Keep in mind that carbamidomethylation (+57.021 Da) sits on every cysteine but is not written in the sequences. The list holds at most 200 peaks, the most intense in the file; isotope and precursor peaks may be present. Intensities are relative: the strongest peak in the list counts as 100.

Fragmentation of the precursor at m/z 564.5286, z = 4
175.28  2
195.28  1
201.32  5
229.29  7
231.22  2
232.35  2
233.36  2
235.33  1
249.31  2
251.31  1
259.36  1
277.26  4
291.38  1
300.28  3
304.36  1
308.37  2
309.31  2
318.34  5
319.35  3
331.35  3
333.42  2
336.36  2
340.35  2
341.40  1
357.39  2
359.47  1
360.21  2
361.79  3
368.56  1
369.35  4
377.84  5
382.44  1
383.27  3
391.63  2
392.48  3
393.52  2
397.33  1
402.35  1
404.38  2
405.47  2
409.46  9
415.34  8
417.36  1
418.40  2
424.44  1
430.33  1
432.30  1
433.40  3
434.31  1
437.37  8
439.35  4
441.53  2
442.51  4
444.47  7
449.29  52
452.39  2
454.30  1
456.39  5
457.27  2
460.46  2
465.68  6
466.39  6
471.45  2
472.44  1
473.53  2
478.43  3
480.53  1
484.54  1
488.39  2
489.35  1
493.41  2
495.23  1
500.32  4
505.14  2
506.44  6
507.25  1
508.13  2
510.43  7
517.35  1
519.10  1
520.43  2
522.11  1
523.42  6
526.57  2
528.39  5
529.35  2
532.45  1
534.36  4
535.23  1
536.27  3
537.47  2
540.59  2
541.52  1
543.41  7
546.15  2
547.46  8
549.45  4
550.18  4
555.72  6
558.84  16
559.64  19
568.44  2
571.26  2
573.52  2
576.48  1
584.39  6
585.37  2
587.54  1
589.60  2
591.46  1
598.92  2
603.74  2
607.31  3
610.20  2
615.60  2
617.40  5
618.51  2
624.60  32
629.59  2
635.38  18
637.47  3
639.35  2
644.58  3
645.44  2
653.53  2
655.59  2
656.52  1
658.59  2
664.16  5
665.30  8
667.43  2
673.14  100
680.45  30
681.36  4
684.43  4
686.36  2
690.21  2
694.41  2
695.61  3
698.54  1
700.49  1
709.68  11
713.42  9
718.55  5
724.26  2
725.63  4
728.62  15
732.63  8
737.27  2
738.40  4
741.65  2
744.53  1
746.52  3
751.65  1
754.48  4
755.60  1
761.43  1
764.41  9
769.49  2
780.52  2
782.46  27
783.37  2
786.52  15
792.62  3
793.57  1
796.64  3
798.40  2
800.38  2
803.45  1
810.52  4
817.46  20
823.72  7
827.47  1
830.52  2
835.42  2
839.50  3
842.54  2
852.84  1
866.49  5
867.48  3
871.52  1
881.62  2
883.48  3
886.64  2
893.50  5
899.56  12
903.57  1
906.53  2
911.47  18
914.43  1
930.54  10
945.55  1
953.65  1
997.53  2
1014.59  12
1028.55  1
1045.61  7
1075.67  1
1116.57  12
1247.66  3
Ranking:
- TPHGIEFEPMADLHGLAYTR | 99%
Modifications: none
Bonds covered: 10 of 19
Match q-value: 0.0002
Precursor neutral mass: 2254.085 Da
Residues the ladder does not order: T1-E6, G15-A17, Y18-R20
Interpreted peaks: 439.35 -> y3, 680.45 -> y6, 817.46 -> y7, 409.46 -> y7²⁺, 930.54 -> y8, 1045.61 -> y9, 1116.57 -> y10, 558.84 -> y10²⁺, 1247.66 -> y11, 624.60 -> y11²⁺, 673.14 -> y12²⁺, 449.29 -> y12³⁺, 635.38 -> b6, 782.46 -> b7, 911.47 -> b8, 728.62 -> y13-H2O²⁺, 764.41 -> b7-H2O, 681.36 -> y6 isotope, 783.37 -> b7 isotope

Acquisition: The study cultivates the Antarctic nanohaloarchaeon Candidatus Nanohaloarchaeum antarcticus and shows it depends on the haloarchaeal host Halorubrum lacusprofundi. Proteomics of an enrichment co-culture rich in the nanohaloarchaeon assessed its metabolic pathways and the very large SPEARE protein. Protein from one culture was separated by gel electrophoresis into molecular-weight slices, and each slice was analysed. Conditions of this sample: run type: fraction series; organism: Candidatus Nanohaloarchaeum antarcticus with Halorubrum lacusprofundi (enrichment co-culture); material: cells (whole cell protein extract); extract: SDS-PAGE gel slice, in-gel trypsin digest; fraction: gel slice 52-95 kDa. The proteins had been digested by trypsin. The peptides were measured on Orbitrap Fusion Lumos. Low-resolution MS/MS; allow 0.5 m/z on fragment masses.